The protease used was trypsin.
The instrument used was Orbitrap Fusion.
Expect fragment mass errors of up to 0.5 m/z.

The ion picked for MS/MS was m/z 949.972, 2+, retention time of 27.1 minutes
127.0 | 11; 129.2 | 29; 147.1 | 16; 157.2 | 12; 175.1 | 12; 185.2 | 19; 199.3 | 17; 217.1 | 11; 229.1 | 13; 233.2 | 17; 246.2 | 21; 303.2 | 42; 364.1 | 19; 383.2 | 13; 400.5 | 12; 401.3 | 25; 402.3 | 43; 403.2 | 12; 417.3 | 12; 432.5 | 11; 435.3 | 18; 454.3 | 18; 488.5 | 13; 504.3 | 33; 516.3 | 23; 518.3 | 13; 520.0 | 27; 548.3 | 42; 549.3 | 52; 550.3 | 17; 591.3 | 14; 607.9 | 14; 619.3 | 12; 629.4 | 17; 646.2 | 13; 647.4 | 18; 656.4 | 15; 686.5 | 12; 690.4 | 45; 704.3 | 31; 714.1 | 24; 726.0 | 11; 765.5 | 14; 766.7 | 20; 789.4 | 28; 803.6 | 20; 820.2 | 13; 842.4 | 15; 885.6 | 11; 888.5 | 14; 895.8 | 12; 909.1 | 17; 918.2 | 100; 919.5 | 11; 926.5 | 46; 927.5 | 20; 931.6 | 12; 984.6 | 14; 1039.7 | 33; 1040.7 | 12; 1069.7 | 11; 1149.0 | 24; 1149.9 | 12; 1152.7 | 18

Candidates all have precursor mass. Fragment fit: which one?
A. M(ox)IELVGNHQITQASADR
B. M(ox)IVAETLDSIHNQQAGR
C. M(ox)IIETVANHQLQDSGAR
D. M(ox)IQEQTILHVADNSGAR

D, M(ox)IQEQTILHVADNSGAR.

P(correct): 0.99
Peak assignments:
y1	175.1
y2	246.2
y3	303.2
y5	504.3
y6	619.3
y7	690.4
y8	789.4
y9	926.5
y10	1039.7
y11	1152.7
y15(2+)	820.2
b4	518.3
y1-18	157.2
b5-17	629.4
b7-18	842.4
a2	233.2
y9 isotope	927.5
y10 isotope	1040.7